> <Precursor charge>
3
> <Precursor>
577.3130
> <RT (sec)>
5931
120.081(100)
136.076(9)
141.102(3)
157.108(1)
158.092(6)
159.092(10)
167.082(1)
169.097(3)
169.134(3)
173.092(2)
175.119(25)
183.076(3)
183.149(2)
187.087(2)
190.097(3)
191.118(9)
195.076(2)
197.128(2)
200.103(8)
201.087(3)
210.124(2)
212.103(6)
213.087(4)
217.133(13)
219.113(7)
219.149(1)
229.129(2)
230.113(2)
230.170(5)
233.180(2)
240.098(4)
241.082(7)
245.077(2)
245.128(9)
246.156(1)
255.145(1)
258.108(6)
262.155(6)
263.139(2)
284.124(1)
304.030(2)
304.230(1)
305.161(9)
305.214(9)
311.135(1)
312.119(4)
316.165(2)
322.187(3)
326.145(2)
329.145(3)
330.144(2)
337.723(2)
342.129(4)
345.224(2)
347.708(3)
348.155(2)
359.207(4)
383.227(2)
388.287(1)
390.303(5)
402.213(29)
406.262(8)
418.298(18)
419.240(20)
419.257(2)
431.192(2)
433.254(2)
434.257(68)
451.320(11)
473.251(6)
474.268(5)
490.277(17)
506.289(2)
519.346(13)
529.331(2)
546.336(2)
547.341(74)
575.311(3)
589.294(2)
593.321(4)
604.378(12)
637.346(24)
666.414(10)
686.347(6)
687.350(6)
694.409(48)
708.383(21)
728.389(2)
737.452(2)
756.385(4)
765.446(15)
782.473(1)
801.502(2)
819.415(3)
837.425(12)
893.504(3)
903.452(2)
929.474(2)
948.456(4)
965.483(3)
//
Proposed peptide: [TMTpro]-EIFAQEAFAPFR
Conf.: 99%
Bond coverage: 11 of 11
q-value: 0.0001
Measured neutral mass: 1728.917 Da
Order not fixed by the main ion series: none
Annotation: {"imm F": 120.081, "internal AP-CO": 141.102, "y1-H2O": 157.108, "y1-NH3": 158.092, "internal AP": 169.097, "internal EA-CO": 173.092, "y1": 175.119, "internal EA-H2O": 183.076, "internal FA-CO": 191.118, "internal AQ": 200.103, "internal EA": 201.087, "y3 2+": 210.124, "internal PF-CO": 217.133, "internal FA": 219.113, "internal QE-CO": 230.113, "internal QE-H2O": 240.098, "internal PF": 245.128, "internal QE": 258.108, "y2-NH3": 305.161, "tag ion": 305.214, "internal AQE-H2O": 311.135, "internal FAP": 316.165, "y2": 322.187, "internal AQE": 329.145, "internal EAF-H2O": 330.144, "internal EAF": 348.155, "y3-NH3": 402.213, "a1": 406.262, "y3": 419.240, "b1": 434.257, "y4-NH3": 473.251, "y4": 490.277, "a2": 519.346, "b2-H2O": 529.331, "b2": 547.341, "y5": 637.346, "a3": 666.414, "b3": 694.409, "y6": 708.383, "a4": 737.452, "b4": 765.446, "y7-H2O": 819.415, "y7": 837.425, "b5": 893.504, "y8-NH3": 948.456, "y8": 965.483}
Looks chimeric with: [TMTpro]-LWPVLEPDEVAR, 3+, precursor 576.66. Ions: y2 246.156, y3 345.224, y4 474.268, y5 589.294, b2 604.378, y6 686.347

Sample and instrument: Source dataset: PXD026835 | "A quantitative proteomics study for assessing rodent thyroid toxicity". The sample derives from Rattus norvegicus. Tissue lysed in RIPA buffer with inhibitors; SP3 digestion with trypsin; TMTpro 16-plex labelling; two fractions; nano-LC (UltiMate 3000, NanoMate ESI) on Q Exactive HF, top-15 data-dependent acquisition. Conditions of this sample: strain: Wistar (RjHan:WI), male; material: liver; fraction: 2. Protease: trypsin. Instrument and fragmentation method: Q Exactive HF, HCD.